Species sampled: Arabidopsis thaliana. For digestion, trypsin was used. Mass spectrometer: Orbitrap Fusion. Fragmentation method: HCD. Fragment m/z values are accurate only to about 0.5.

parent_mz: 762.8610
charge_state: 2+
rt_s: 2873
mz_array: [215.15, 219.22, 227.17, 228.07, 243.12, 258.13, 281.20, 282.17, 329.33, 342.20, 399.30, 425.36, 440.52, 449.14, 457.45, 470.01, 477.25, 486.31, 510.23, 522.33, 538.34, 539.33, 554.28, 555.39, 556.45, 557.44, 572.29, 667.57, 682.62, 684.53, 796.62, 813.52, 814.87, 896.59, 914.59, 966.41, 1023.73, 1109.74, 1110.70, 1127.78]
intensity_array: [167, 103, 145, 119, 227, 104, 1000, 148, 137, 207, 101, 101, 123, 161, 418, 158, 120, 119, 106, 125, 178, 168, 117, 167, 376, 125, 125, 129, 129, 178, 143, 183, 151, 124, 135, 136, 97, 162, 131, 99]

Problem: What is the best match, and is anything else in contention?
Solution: TINQVQETGSSVFD
How sure: confident

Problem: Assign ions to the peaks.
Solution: 281.20 -> y2, 554.28 -> y5, 215.15 -> b2, 329.33 -> b3, 457.45 -> b4, 556.45 -> b5, 684.53 -> b6, 813.52 -> b7, 914.59 -> b8, 538.34 -> b5-H2O, 667.57 -> b6-NH3, 896.59 -> b8-H2O, 557.44 -> b5+i

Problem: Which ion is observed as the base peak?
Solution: The annotation at m/z 281.20 is y2, which stands for the last 2 residues (FD), charge 1+.